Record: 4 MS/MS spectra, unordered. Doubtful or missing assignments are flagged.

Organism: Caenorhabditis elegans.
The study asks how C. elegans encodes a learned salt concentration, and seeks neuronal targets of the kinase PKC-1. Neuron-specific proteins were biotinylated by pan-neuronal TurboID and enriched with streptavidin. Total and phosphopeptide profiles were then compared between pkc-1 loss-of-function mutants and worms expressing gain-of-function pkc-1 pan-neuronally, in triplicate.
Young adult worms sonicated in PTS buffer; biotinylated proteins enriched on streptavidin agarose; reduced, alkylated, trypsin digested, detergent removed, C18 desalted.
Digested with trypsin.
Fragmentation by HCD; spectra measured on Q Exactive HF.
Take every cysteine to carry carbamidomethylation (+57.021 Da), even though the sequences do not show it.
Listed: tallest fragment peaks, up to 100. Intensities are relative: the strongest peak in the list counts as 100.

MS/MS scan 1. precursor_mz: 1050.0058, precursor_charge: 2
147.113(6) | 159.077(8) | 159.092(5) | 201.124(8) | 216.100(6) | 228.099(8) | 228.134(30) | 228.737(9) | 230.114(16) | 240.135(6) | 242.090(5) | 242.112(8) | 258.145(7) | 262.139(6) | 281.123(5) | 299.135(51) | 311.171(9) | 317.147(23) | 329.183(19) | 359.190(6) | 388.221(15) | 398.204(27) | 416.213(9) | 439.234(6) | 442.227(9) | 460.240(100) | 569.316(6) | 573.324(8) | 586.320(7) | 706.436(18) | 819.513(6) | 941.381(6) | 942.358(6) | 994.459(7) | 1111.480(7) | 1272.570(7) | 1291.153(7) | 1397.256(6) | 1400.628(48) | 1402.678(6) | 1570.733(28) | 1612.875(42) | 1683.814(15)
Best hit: SASAVLGIGADYCFNIPTDK 99%
Modifications: only the fixed ones | Protein's organism: Caenorhabditis elegans | Order not shown by the fragments: S1-A2, S3-A4, G9-A10, D11-Y12, C13-N15, P17-T18
Assigned peaks:
460.24,y4
299.14,b4-H2O
1400.63,y12
228.13,internal NI
1570.73,y14
398.20,b5-H2O
317.15,b4
329.18,internal ASAV
230.11,internal ASA
1683.81,y15
388.22,a5
416.21,b5
442.23,y4-H2O
159.08,b2
228.10,b3-H2O
573.32,y5
586.32,b7
994.46,y8
1272.57,y10
258.15,internal SAV
147.11,y1
240.14,internal SAV-H2O
262.14,y2

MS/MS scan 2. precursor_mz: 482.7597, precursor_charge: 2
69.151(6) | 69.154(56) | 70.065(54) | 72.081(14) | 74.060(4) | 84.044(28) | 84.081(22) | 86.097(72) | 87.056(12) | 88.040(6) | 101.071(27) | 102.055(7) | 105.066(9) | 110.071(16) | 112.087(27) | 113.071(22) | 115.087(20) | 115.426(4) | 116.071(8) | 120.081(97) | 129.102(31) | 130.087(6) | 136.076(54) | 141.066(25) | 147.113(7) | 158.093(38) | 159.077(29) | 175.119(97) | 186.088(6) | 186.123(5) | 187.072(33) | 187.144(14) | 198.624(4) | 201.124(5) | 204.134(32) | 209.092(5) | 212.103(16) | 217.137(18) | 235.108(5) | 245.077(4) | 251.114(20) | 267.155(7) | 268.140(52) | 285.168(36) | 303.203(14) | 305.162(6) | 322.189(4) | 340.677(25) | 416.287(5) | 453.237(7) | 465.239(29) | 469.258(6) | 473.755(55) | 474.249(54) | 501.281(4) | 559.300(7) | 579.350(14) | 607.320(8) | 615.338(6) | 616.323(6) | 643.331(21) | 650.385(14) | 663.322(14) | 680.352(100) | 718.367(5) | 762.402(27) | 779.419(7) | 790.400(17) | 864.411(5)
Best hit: QRPNFFR 80%
Assigned peaks:
680.35,y5
120.08,F immonium
175.12,y1
473.76,precursor-H2O^2
70.07,P immonium
474.25,precursor-NH3^2
268.14,b2-NH3
158.09,y1-NH3
285.17,b2
84.04,Q-NH3 immonium
101.07,a1
762.40,a6
112.09,R-NH3 immonium
340.68,y5^2
643.33,b5
790.40,b6
212.10,internal PN
663.32,y5-NH3
87.06,N immonium
267.16,b2-H2O
305.16,y2-NH3
615.34,a5
469.26,y3
322.19,y2
Probably mixed in: ADEAYLVGK, charge 2, m/z 483.25; its peaks: y1 147.11, b2 187.07, y2 204.13, y3 303.20, y4 416.29, y5 579.35, y6 650.39

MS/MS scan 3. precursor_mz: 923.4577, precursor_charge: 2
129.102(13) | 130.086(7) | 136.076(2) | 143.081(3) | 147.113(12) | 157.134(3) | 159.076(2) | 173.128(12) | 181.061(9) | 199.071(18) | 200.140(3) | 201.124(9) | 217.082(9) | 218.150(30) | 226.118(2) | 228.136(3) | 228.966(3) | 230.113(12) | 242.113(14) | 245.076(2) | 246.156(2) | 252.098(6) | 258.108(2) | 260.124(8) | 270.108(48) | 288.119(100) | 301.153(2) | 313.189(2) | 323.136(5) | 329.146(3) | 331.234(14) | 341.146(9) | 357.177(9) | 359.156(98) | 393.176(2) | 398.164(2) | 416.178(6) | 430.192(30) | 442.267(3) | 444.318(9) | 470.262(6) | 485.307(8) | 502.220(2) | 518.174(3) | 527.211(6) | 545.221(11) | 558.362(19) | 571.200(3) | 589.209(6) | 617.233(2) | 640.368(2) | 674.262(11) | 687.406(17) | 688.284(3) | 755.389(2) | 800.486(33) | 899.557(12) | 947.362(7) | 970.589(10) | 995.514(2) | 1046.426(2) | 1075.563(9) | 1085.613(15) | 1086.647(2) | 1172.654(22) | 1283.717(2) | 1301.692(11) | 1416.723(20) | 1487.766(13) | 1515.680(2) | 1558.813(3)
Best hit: [Acetyl]-SSAAADESDAVLENLIAK 99%
Modifications: acetylation on the N-terminus | Protein's organism: Caenorhabditis elegans | Order not shown by the fragments: S1-S2
Assigned peaks:
288.12,b3
359.16,b4
270.11,b3-H2O
800.49,y7
430.19,b5
218.15,y2
1172.65,y11
1416.72,y13
558.36,y5
199.07,b2-H2O
687.41,y6
1085.61,y10
331.23,y3
1487.77,y14
129.10,y1-H2O
230.11,internal SAA
899.56,y8
147.11,y1
1301.69,y12
674.26,b7
545.22,b6
970.59,y9
341.15,b4-H2O
357.18,internal LEN
444.32,y4
201.12,y2-NH3
217.08,b2
260.12,a3
947.36,b10
130.09,y1-NH3
470.26,internal LENL
527.21,b6-H2O
143.08,internal AA
228.14,internal NL
200.14,y2-H2O
329.15,internal AAAD
1515.68,b15
245.08,internal DE
1046.43,b11
301.15,internal SAAA
258.11,internal AAD
159.08,internal SA

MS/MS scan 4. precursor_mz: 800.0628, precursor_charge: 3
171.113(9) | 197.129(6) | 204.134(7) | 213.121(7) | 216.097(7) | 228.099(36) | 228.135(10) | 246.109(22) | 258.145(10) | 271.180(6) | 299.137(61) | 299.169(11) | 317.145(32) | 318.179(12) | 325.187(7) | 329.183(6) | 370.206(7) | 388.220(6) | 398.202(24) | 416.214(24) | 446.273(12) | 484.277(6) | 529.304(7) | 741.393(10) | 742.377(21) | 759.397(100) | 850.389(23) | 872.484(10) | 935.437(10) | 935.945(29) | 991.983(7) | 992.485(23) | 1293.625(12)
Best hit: SASAVLGIGADYCFNIPTDKNGK 99%
Modifications: only the fixed ones | Protein's organism: Caenorhabditis elegans | Order not shown by the fragments: S1-S3, G7-I8, G9-Y12, C13-N15, P17-D19, G22-K23
Assigned peaks:
759.40,y7
299.14,b4-H2O
228.10,b3-H2O
317.15,b4
416.21,b5
398.20,b5-H2O
850.39,y15^2
246.11,b3
742.38,y7-NH3
446.27,y4
318.18,y3
1293.63,y11
299.17,internal GIGA
258.15,internal SAV
872.48,y8
741.39,y7-H2O
935.44,y17^2
228.14,internal NI
171.11,internal AV
204.13,y2
991.98,y18^2
325.19,internal NIP
329.18,internal ASAV
388.22,a5